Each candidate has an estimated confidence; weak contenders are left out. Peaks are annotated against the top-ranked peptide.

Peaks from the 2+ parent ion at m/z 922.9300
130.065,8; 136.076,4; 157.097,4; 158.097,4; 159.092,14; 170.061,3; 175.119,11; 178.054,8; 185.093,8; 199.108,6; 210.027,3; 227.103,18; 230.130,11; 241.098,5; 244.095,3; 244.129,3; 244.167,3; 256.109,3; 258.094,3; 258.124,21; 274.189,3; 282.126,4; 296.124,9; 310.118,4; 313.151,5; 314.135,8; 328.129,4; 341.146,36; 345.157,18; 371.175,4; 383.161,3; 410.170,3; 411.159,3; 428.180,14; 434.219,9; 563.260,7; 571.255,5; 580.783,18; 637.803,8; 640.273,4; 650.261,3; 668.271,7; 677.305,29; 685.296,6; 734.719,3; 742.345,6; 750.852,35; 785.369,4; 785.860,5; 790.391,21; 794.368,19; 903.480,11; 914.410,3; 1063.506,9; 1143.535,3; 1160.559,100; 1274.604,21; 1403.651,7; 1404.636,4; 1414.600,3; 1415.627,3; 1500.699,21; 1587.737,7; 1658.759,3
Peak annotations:
ion	m/z
y1	175.119
y2	274.189
y3	434.219
y4	563.260
y5	677.305
y6	790.391
y7	903.480
y8	1063.506
y9	1160.559
y9^2	580.783
y10	1274.604
y10^2	637.803
y11	1403.651
y12	1500.699
y12^2	750.852
y13	1587.737
y13^2	794.368
y14	1658.759
b2	258.124
b3	345.157
b5	571.255
b6	685.296
y9-NH3	1143.535
y12-NH3^2	742.345
y13-H2O^2	785.369
y13-NH3^2	785.860
b6-NH3	668.271
a2	230.130
parent-NH3^2	914.410
internal-SP-CO	157.097
internal-SP	185.093
internal-PE-CO	199.108
internal-PE	227.103
internal-EN	244.095
internal-PC[Carbamidomethyl]	258.094
internal-SPE-H2O	296.124
internal-SPE	314.135
internal-PEN	341.146
internal-PC[Carbamidomethyl]L	371.175
internal-SPEN	428.180
imm W	159.092
Rank 1: WASPENPC[Carbamidomethyl]LINEC[Carbamidomethyl]VR
Match confidence: 99%
PTMs: carbamidomethylation on C8 and carbamidomethylation on C13
Chemical formula: C78H121N23O25S2
Monoisotopic mass: 1843.8345 Da
Error: +5.9 ppm
Backbone bonds with an ion: 14 of 14
Source protein: von Willebrand factor (VWF, P04275)
Location: 2521-2535
Measured neutral mass: 1843.845 Da

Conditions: The origin of the sample is Homo sapiens. Recorded for this sample: strain: HUVEC; material: endothelial cell lysate immunoprecipitate; treatment: untreated; time: 0 min; extract: control IP (mouse IgG); method: nanoLC-MS/MS Q Exactive, label-free DDA. Peptides were fragmented with HCD.